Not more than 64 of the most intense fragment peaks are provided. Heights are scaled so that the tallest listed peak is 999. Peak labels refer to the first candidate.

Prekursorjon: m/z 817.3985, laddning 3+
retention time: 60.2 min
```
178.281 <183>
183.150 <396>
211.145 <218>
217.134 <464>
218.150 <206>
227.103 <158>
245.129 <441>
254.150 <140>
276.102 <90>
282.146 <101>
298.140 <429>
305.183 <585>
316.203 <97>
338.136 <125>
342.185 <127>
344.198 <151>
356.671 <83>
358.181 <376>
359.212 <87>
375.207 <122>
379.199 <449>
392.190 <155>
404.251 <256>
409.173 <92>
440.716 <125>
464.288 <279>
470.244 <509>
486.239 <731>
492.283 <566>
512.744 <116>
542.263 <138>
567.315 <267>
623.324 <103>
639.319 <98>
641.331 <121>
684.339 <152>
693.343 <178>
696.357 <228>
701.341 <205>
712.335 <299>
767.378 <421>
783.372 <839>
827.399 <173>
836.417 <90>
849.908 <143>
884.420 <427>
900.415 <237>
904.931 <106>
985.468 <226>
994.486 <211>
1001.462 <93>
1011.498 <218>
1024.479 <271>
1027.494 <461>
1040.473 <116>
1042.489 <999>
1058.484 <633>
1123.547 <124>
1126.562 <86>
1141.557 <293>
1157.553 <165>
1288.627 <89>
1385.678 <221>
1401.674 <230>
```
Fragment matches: 218.15 (y2 +AK) | 305.18 (y3 +S) | 404.25 (y4 +V) | 567.32 (y5 +Y) | 696.36 (y6 +E) | 900.42 (y8 +GM[+15.9949]) | 1001.46 (y9 +T) | 1058.48 (y10 +G) | 1157.55 (y11 +V) | 836.42 (y8-CH4SO) | 994.49 (y10-CH4SO) | 1040.47 (y10-H2O) | 282.15 (b3-NH3) | 379.20 (b4-NH3) | 492.28 (b5-NH3) | 639.32 (b6-NH3) | 358.18 (internal PLM[+15.9949])
ID: QAVPLM[+15.9949]NPESPIVGTGM[+15.9949]EYVSAK - 65%; QAVPLM[+15.9949]NPESP[+15.9949]IVGTGMEYVSAK - 25%
Precursor neutral mass: 2449.174 Da

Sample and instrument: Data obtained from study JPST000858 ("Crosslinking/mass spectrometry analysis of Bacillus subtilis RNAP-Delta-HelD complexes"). Sample details: organism: Bacillus subtilis; material: purified RNA polymerase complex; genotype: RNAP from helD and rpoE (delta) deletion strain; treatment: HelD added; extract: SEC-enriched crosslinked peptides; fraction: SEC fraction 6. The proteins were cleaved with trypsin. The data come from Orbitrap Fusion Lumos.